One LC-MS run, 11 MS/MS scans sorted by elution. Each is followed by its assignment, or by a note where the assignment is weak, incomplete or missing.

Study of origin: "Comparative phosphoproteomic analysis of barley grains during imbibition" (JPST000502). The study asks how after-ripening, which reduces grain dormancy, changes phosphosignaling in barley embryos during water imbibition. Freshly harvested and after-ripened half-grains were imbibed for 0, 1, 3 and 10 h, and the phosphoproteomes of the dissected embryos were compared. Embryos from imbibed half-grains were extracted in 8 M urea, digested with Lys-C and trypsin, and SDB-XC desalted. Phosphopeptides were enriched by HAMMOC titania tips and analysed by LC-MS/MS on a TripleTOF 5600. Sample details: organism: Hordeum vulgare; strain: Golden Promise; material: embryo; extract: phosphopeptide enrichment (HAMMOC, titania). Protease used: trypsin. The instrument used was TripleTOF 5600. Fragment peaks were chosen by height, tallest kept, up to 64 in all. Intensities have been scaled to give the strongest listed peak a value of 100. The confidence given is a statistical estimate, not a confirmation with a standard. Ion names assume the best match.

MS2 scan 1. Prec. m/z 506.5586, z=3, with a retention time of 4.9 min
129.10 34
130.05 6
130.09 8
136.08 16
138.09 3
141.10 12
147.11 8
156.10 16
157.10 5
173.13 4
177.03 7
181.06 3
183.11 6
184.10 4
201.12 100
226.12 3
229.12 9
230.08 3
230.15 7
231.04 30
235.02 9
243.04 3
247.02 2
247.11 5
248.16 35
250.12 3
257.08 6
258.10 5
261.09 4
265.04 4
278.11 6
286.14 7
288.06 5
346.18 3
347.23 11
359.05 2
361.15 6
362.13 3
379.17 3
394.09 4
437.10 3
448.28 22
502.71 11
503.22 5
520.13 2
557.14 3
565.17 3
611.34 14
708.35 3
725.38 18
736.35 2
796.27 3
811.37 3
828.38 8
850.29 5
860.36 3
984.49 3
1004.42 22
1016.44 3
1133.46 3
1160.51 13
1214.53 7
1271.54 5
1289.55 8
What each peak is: 147.11: y1; 248.16: y2; 347.23: y3; 448.28: y4; 611.34: y5; 725.38: y6; 1133.46: y7; 1289.55: y9; 229.12: b2; 286.14: b3; 129.10: y1-18; 130.09: y1-17; 230.15: y2-18; 708.35: y6-17; 1214.53: y8-18; 1271.54: y9-18; 201.12: a2; 250.12: int NY-28; 278.11: int NY; 136.08: imm. Y
Rank 1: DIGVC(gsh)NYTVTK (prob. 70%)

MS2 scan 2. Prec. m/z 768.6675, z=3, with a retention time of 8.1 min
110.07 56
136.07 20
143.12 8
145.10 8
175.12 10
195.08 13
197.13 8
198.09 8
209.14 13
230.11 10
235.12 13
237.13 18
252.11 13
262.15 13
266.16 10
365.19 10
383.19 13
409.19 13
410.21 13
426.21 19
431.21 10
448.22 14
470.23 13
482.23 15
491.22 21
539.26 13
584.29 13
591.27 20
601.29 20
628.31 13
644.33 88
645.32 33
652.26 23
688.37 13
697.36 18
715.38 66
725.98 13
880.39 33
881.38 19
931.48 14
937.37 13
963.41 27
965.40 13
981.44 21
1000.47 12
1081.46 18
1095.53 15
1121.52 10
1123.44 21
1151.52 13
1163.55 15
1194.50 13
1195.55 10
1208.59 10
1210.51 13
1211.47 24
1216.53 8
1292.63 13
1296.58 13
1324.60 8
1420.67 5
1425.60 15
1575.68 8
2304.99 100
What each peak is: 175.12: y1; 262.15: y2; 448.22: y4; 644.33: y6; 715.38: y7; 1123.44: y8; 1210.51: y9; 652.26: b6; 880.39: b8; 981.44: b9; 491.22: b9^2+; 591.27: b11^2+; 697.36: y7-18; 963.41: b9-18; 1163.55: b11-18; 209.14: a2; 197.13: int PV; 110.07: imm. H
Rank 1: HVDDNADITLSC(gsh)APVGESR (prob. 90%)
Monoisotopic mass: 2302.9794 Da | Precursor error: +0.5 ppm | Share of listed intensity explained: 41% | Backbone bonds with an ion: 10 of 18 | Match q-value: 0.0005

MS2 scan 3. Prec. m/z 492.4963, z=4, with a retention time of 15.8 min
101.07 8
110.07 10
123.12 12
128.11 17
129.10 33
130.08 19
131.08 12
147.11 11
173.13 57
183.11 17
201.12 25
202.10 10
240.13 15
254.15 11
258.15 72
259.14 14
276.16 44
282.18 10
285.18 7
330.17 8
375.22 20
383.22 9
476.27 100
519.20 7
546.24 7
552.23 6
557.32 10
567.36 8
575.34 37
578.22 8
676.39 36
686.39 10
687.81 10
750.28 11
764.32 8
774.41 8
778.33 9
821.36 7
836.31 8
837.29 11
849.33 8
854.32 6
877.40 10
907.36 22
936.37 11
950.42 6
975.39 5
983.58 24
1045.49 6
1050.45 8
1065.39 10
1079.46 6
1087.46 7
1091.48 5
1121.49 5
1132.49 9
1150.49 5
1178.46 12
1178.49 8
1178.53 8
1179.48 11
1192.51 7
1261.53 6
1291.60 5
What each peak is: 147.11: y1; 276.16: y2; 375.22: y3; 476.27: y4; 575.34: y5; 676.39: y6; 201.12: b2; 907.36: b6; 1178.49: b9; 1291.60: b10; 129.10: y1-18; 130.08: y1-17; 258.15: y2-18; 557.32: y5-18; 183.11: b2-18; 254.15: b3-18; 687.81: b11-18^2+; 173.13: a2; 1150.49: a9; 1179.48: b9 M+1
Rank 1: ISAAC(gsh)RDGVLTVTVEK (prob. 80%)

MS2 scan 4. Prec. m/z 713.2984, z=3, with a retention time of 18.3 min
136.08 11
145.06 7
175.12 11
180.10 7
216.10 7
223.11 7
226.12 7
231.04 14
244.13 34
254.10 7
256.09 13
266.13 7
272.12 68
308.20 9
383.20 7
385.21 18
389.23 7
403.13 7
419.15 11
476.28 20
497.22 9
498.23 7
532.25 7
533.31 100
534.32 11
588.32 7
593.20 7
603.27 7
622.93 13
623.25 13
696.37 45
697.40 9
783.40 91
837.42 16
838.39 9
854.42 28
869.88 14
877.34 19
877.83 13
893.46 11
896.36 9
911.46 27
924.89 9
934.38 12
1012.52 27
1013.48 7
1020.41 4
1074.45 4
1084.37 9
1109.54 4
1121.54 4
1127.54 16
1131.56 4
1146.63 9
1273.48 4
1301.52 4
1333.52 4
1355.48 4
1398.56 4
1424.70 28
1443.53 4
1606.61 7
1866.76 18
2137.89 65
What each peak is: 175.12: y1; 476.28: y4; 533.31: y5; 696.37: y6; 783.40: y7; 854.42: y8; 911.46: y9; 1012.52: y10; 1127.54: y11; 877.34: y14^2+; 1866.76: y15; 622.93: y15^3+; 272.12: b3; 385.21: b4; 532.25: b5; 603.27: b6; 1355.48: b11; 383.20: y7-18^2+; 837.42: y8-17; 893.46: y9-18; 1109.54: y11-18; 924.89: y15-18^2+; 244.13: a3; 2137.89: p; 216.10: int GAS
Rank 1: DGVIM(ox)AC(gsh)DTGASYGSTLR (prob. 90%)
Monoisotopic mass: 2136.8762 Da | Precursor error: -1.3 ppm | Share of listed intensity explained: 67% | Backbone bonds with an ion: 13 of 17 | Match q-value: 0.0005

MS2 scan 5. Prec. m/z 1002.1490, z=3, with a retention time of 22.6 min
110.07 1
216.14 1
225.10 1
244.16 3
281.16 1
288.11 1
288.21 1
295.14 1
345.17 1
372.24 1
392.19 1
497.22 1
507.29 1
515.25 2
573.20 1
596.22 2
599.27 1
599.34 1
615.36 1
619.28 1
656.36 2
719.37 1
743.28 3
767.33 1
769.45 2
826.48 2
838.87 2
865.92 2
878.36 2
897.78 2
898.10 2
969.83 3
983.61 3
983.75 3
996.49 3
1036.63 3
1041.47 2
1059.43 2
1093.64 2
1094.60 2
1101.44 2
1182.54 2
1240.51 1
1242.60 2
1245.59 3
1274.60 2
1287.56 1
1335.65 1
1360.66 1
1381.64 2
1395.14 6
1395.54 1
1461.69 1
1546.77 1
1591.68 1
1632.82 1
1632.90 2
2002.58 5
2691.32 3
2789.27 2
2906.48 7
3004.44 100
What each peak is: 244.16: y2; 599.34: y6; 656.36: y7; 769.45: y8; 826.48: y9; 1036.63: y11; 1093.64: y12; 1461.69: y16; 865.92: y19^2+; 1245.59: y27^2+; 2789.27: y30; 1395.14: y30^2+; 216.14: b2; 515.25: b5; 1274.60: b13; 1632.90: y19-98; 2691.32: y30-98; 996.49: p-17^3+
Rank 1: SKPSDGETGESAKPTASGGS(ph)GPLGLGGGLQPK (prob. 75%); SKPSDGEAGESTKPTASGGS(ph)GPLGLGGGLQPK (prob. 5%)

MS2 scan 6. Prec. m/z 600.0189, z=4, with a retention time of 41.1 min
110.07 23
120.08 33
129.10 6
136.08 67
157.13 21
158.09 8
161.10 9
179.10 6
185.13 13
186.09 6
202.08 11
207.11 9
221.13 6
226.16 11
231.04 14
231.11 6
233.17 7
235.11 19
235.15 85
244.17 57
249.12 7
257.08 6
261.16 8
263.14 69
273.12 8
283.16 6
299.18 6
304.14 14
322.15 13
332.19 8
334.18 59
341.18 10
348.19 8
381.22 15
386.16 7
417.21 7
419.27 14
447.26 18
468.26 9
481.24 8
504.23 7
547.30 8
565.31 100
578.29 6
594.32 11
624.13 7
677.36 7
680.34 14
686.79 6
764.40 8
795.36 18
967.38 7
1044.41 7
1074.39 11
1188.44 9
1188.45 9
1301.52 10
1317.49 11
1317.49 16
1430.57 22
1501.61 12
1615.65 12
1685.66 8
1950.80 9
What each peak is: 244.17: y2; 381.22: y3; 468.26: y4; 565.31: y5; 283.16: y5^2+; 680.34: y6; 795.36: y7; 1317.49: y9; 1430.57: y10; 1501.61: y11; 1615.65: y12; 1950.80: y15; 263.14: b2; 334.18: b3; 447.26: b4; 129.10: y1-18; 547.30: y5-18; 1685.66: y13-17; 967.38: y15-17^2+; 677.36: b6-18; 764.40: b7-18; 235.15: a2; 157.13: int AI-28; 185.13: int AI; 202.08: int SN; 207.11: int YA-28; 221.13: int FT-28; 231.11: int FT-18; 233.17: int IF-28; 235.11: int YA; 249.12: int FT; 261.16: int IF; 304.14: int PSH-18; 322.15: int PSH; 348.19: int YAI; 110.07: imm. H; 120.08: imm. F; 136.08: imm. Y
Rank 1: VYAIFTSNAINC(gsh)DDPSHPK (prob. 90%)
Monoisotopic mass: 2396.0413 Da | Precursor error: +2.2 ppm | Share of listed intensity explained: 78% | Backbone bonds with an ion: 13 of 18 | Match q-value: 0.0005

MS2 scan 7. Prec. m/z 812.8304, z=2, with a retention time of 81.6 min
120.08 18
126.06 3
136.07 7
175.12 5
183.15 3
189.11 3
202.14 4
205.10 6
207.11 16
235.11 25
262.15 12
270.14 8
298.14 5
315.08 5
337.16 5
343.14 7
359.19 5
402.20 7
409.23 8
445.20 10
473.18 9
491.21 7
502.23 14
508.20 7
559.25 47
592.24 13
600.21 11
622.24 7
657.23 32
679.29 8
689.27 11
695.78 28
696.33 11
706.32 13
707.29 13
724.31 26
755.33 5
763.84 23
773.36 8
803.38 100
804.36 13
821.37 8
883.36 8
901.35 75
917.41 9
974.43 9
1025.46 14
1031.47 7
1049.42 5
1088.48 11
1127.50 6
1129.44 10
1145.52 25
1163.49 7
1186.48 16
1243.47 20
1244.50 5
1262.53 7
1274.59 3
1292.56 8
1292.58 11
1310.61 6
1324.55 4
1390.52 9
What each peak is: 175.12: y1; 262.15: y2; 600.21: y6; 657.23: y7; 901.35: y9; 508.20: y10^2+; 1129.44: y12; 1186.48: y13; 1243.47: y14; 622.24: y14^2+; 695.78: y15^2+; 235.11: b2; 724.31: b8; 821.37: b9; 1025.46: b11; 502.23: y6-98; 559.25: y7-98; 706.32: y8-98; 803.38: y9-98; 883.36: y9-18; 402.20: y9-98^2+; 917.41: y10-98; 974.43: y11-98; 1031.47: y12-98; 1088.48: y13-98; 1145.52: y14-98; 1292.58: y15-98; 592.24: b7-18; 707.29: b8-17; 207.11: a2; 763.84: p-98^2+; 120.08: imm. F
Rank 1: SFFGGGGNPFGGGGS(ph)SR (prob. 85%); SFFGGGGNPFGGGGSS(ph)R (prob. 15%)
Positional isomers that this scan does not fully resolve.
Monoisotopic mass: 1623.6467 Da | Precursor error: -0.3 ppm | Share of listed intensity explained: 75% | Backbone bonds with an ion: 11 of 16 | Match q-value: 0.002

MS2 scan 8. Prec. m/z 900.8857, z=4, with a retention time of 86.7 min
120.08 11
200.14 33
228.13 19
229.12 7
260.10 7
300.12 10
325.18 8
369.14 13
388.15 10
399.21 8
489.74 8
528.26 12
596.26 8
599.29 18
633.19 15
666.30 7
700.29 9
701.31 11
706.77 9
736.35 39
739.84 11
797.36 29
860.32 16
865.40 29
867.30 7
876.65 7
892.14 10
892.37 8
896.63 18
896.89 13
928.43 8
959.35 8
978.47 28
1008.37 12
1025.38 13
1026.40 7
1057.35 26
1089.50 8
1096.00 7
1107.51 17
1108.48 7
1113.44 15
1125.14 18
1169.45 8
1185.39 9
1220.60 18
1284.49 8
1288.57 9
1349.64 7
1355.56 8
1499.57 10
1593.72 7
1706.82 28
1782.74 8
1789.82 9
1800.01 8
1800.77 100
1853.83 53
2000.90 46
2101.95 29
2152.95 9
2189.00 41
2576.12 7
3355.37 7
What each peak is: 399.21: y3; 528.26: y4; 599.29: y5; 736.35: y6; 865.40: y7; 978.47: y8; 489.74: y8^2+; 1107.51: y9; 1220.60: y10; 1349.64: y11; 739.84: y12^2+; 1593.72: y13; 797.36: y13^2+; 1706.82: y14; 1853.83: y15; 2000.90: y16; 2101.95: y17; 701.31: y17^3+; 2189.00: y18; 2576.12: y22; 1288.57: y22^2+; 1125.14: y29^3+; 228.13: b2; 325.18: b3; 1025.38: b9; 1169.45: b11; 1284.49: b12; 1499.57: b14; 1089.50: y9-18; 3355.37: y29-18; 596.26: b6-98; 860.32: b8-18; 1008.37: b9-17; 200.14: a2; 896.63: p-17^4+; 1800.77: p^2+; 229.12: int LD; 300.12: int PSD; 388.15: int SGDQ; 120.08: imm. F; 896.89: p-17^4+ M+1
Rank 1: NLPSDS(ph)PSFSGDQSTFM(ox)LDEELELEHAEHSR (prob. 75%); NLPS(ph)DSPSFSGDQSTFM(ox)LDEELELEHAEHSR (prob. 15%); NLPSDSPS(ph)FSGDQSTFM(ox)LDEELELEHAEHSR (prob. 5%)
Positional isomers that this scan does not fully resolve.

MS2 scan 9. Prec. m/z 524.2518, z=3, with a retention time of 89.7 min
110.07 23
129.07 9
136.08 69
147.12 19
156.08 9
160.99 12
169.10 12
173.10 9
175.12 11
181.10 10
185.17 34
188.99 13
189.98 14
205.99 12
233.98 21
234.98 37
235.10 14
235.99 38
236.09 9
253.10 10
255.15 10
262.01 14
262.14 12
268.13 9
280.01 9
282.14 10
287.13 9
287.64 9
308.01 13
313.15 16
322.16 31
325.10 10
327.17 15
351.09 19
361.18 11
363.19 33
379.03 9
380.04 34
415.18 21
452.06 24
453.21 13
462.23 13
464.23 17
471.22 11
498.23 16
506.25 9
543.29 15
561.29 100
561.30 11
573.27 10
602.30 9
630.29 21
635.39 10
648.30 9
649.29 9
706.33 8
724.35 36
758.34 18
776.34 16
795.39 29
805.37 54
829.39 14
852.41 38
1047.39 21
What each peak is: 262.14: y2; 363.19: y3; 464.23: y4; 561.29: y5; 724.35: y6; 795.39: y7; 852.41: y8; 462.23: y9^2+; 169.10: b2; 648.30: b7; 776.34: b9; 543.29: y5-18; 706.33: y6-18; 573.27: b6-18; 630.29: b7-18; 758.34: b9-18; 829.39: b10-18; 287.13: int GTGA; 415.18: int PTTD; 136.08: imm. Y
Rank 1: PAYTGTGAGAYPTTDK (prob. 99%)
Monoisotopic mass: 1569.7311 Da | Precursor error: +1.6 ppm | Share of listed intensity explained: 41% | Backbone bonds with an ion: 9 of 15 | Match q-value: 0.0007

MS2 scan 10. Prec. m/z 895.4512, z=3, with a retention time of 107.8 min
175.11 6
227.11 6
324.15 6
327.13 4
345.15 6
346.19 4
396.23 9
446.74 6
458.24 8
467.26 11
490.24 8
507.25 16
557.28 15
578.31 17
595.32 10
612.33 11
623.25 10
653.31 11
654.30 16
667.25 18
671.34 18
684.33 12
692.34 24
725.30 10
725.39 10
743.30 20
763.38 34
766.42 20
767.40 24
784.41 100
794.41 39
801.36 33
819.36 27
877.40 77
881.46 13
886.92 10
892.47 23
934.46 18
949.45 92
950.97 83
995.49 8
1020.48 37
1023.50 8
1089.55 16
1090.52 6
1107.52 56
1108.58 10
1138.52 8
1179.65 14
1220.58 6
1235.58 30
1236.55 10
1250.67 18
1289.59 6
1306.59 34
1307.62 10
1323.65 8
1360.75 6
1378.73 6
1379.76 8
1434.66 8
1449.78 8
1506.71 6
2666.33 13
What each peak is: 578.31: y5; 692.34: y6; 763.38: y7; 949.45: y9; 1020.48: y10; 1107.52: y11; 1235.58: y12; 1306.59: y13; 1434.66: y14; 950.97: y20^2+; 671.34: b7; 784.41: b8; 881.46: b9; 1108.58: b12; 1179.65: b13; 1250.67: b14; 1378.73: b15; 1449.78: b16; 490.24: y4-17; 1289.59: y13-17; 654.30: b7-17; 766.42: b8-18; 767.40: b8-17; 1360.75: b15-18; 396.23: int PGGLA
Rank 1: ATGLDVNIPGGLAAQAQSAADANAW(kyn)AAR (prob. 85%)
Monoisotopic mass: 2683.3314 Da | Precursor error: +0.1 ppm | Share of listed intensity explained: 56% | Backbone bonds with an ion: 14 of 27 | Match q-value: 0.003

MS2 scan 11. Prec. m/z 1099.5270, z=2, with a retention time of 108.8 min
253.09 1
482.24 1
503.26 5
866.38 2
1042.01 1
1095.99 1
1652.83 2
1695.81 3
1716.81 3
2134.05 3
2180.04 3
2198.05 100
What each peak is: 503.26: y5; 866.38: y8; 1716.81: y16; 1042.01: y19^2+; 253.09: b2; 482.24: b4; 1695.81: b15; 1652.83: y16-64; 2198.05: p
Rank 1: DHTKPVQQVLADM(ox)TN(deam)GGVDR (prob. 90%)
Monoisotopic mass: 2197.0433 Da | Precursor error: -1.8 ppm | Share of listed intensity explained: 94% | Backbone bonds with an ion: 5 of 19 | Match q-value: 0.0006